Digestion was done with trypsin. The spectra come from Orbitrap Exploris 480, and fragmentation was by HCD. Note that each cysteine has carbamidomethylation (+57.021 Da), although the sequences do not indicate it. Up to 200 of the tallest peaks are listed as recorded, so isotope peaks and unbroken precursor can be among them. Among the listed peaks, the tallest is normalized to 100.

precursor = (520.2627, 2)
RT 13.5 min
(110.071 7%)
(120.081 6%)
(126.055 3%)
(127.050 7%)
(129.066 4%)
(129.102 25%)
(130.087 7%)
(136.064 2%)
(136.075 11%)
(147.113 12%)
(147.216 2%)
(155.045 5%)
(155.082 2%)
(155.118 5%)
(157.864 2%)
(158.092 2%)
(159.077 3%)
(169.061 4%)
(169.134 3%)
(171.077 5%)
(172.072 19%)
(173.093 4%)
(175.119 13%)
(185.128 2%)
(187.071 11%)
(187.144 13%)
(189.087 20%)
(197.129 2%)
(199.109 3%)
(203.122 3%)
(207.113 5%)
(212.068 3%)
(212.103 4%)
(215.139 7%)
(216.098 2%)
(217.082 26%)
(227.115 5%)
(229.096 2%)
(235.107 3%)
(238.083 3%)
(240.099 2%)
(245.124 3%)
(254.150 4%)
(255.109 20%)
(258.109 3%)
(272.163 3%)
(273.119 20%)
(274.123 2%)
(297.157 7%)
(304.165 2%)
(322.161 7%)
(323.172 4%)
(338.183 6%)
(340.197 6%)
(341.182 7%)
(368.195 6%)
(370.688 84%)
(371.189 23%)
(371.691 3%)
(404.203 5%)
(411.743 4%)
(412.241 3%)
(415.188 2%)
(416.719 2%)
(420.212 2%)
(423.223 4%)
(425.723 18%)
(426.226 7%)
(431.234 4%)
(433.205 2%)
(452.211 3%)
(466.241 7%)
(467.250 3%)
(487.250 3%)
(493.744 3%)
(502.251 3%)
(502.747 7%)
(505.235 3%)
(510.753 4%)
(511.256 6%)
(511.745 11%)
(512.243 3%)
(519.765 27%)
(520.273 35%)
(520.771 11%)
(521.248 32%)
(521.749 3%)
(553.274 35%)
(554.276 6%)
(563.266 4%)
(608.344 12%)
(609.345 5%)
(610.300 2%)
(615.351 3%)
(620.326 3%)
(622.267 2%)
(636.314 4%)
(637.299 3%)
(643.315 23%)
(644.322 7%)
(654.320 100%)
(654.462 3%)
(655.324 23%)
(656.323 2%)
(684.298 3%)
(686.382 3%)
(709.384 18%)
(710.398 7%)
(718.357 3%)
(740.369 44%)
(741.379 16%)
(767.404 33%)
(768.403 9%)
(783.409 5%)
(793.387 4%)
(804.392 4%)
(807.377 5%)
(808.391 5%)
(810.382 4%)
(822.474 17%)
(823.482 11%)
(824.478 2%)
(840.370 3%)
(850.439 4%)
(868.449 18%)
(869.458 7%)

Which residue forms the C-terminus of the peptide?
Arginine, symbol R.

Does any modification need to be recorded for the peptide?
No modification to report.

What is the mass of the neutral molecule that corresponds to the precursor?
1038.511 Da, which is the difference m/z − 1.00728 multiplied by 2.

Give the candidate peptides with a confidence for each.
GNTLTSQYR, very strong

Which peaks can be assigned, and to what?
136.075 is Imm-Y, 155.045 is b2-NH3+, 158.092 is y1-NH3+, 172.072 is b2+, 175.119 is y1+, 245.124 is a3+, 255.109 is b3-H2O+, 273.119 is b3+, 274.123 is b3+ M+1, 338.183 is y2+, 368.195 is b4-H2O+, 425.723 is y7-H2O++, 426.226 is y7-H2O++ M+1, 466.241 is y3+, 487.250 is b5+, 511.256 is precursor-H2O++, 511.745 is precursor-NH3++, 512.243 is precursor-NH3++ M+1, 553.274 is y4+, 554.276 is y4+ M+1, 636.314 is y5-H2O+, 637.299 is y5-NH3+, 654.320 is y5+, 655.324 is y5+ M+1, 656.323 is y5+ M+2, 767.404 is y6+, 768.403 is y6+ M+1, 850.439 is y7-H2O+, 868.449 is y7+, 869.458 is y7+ M+1

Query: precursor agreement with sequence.
From the calculated m/z, 520.2620, an error of +1.4 ppm follows.

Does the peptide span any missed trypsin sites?
No site was missed.

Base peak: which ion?
The identity of the m/z 654.320 peak is y5+: the last 5 residues (TSQYR), charge 1+.

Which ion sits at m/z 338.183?
The signal at m/z 338.183 is annotated y2+: the last 2 residues (YR), charge 1+.